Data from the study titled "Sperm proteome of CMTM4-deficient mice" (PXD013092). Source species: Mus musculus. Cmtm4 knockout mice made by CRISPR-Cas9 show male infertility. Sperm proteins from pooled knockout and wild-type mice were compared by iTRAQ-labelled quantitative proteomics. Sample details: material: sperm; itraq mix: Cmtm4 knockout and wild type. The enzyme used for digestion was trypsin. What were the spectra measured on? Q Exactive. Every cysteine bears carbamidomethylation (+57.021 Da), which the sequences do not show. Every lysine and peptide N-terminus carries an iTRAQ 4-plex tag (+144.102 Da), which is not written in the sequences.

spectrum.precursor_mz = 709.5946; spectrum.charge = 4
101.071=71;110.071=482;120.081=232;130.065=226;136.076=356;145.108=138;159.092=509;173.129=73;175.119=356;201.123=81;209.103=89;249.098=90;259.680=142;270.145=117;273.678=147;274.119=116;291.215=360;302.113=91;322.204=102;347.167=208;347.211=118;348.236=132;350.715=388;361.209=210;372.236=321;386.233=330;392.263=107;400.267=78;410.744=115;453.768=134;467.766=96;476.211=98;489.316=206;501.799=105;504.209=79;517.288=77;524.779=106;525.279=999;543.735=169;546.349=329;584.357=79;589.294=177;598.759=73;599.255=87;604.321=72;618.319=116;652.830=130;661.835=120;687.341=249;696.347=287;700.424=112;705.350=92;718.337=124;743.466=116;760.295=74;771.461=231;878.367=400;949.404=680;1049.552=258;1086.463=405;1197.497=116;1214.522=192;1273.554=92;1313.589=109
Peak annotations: 175.119 = y1 +R; 347.167 = y3 +GD; 476.211 = y4 +E; 589.294 = y5 +L; 718.337 = y6 +E; 878.367 = y7 +C; 949.404 = y8 +A; 1086.463 = y9 +H; 543.735 = y9^2+; 1214.522 = y10 +Q; 1313.589 = y11 +V; 546.349 = b2 +KE; 273.678 = b2^2+; 322.204 = b3^2+ +P; 700.424 = b4 +G; 350.715 = b4^2+; 771.461 = b5 +A; 386.233 = b5^2+; 467.766 = b6^2+ +Y; 1049.552 = b7 +D; 525.279 = b7^2+; 618.319 = b8^2+ +W; 661.835 = b9^2+ +S; 705.350 = b10^2+ +S; 1197.497 = y10-NH3; 598.759 = y10-H2O^2+; 599.255 = y10-NH3^2+; 652.830 = b9-H2O^2+; 696.347 = b10-H2O^2+; 743.466 = a5; 173.129 = internal-SI-CO; 201.123 = internal-SI; 209.103 = internal-HA; 274.119 = internal-WS; 302.113 = internal-DW; 504.209 = internal-PGAYD; 101.071 = imm(Q); 110.071 = imm(H); 136.076 = imm(Y); 159.092 = imm(W); 145.108 = cleaved tag
Putative peptide: KEPGAYDWSSIVQHACELEGDR
Probability: 0.99
Other candidates: -
Formula: C117[13C]6H187N33[15N]2O40S | Monoisotopic mass: 2834.3537 Da | Precursor mass error: -1.6 ppm | Share of listed intensity explained: 73% | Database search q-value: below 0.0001 | Source protein: Indolethylamine N-methyltransferase (Inmt, P40936) | Species: Mus musculus | Observed mass: 2834.349 Da | Stretches of unproven order: K1-E2, G20-D21